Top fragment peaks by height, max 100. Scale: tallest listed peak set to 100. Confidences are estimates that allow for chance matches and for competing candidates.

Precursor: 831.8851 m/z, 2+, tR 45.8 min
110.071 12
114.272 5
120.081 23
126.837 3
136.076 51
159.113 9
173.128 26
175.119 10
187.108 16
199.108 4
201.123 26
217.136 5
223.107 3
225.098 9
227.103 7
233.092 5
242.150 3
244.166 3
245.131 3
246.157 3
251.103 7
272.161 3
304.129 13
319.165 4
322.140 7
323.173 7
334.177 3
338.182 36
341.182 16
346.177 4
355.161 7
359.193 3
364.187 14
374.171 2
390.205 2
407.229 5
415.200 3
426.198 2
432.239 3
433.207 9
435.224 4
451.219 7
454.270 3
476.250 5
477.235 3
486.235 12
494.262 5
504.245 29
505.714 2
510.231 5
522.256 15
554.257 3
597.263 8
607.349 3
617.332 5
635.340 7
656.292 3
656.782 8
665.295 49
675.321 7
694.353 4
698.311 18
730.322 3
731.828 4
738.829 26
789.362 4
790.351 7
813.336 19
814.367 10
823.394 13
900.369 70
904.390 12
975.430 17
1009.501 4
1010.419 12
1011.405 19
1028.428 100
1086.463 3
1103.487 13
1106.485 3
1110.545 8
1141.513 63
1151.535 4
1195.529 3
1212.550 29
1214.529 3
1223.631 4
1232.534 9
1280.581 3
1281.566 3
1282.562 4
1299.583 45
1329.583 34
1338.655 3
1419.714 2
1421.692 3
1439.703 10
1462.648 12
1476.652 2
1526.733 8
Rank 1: SLYSAIQSDTSGDYR
Posterior probability: 99%
PTMs: none | Monoisotopic mass: 1661.7533 Da | Mass error: +1.4 ppm | Share of listed intensity explained: 61% | Cleavages seen: 12 of 14 | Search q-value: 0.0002 | From protein: Annexin A3 (Anxa3, O35639) | Position in protein: 298-312 | Protein's organism: Mus musculus | Neutral mass: 1661.756 Da | Peptide ends: one end was not made by the enzyme
Ion assignments: 1028.428 y9; 900.369 y8; 1141.513 y10; 136.076 Imm-Y; 1299.583 y12; 338.182 y2; 1212.550 y11; 504.245 b5-H2O; 173.128 a2; 201.123 b2; 813.336 y7; 1011.405 y9-NH3; 698.311 y6; 522.256 b5; 364.187 b3; 304.129 internal-YSA-H2O; 1462.648 y13; 1010.419 y9-H2O; 175.119 y1; 433.207 b4-H2O; 597.263 y5; 635.340 b6; 251.103 internal-YS; 451.219 b4; 322.140 internal-YSA; 617.332 b6-H2O; 233.092 internal-YS-H2O; 494.262 a5; 510.231 y4; 435.224 internal-LYSA; 1282.562 y12-NH3; 731.828 y13^2; 346.177 b3-H2O; 242.150 internal-IQ; 1281.566 y12-H2O; 272.161 internal-SAI; 223.107 internal-YS-CO; 607.349 a6; 1195.529 y11-NH3; 505.714 y9-H2O^2

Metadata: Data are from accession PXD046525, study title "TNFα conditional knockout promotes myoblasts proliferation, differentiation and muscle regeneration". Sample from Mus musculus. The study asks how loss of TNFα in muscle affects myoblast differentiation and which proteins in the TNFα pathway change. Primary myoblasts from floxed control and TNFα conditional knockout mice were differentiated for 2 days, and their nuclear and cytoplasmic proteins were profiled separately. Conditions of this sample: material: primary myoblasts; genotype: floxed control (Tnf flox); time: 2 days differentiation; extract: cytoplasmic protein fraction. The proteins had been digested by trypsin. Spectra from Orbitrap Exploris 480, fragmentation method HCD.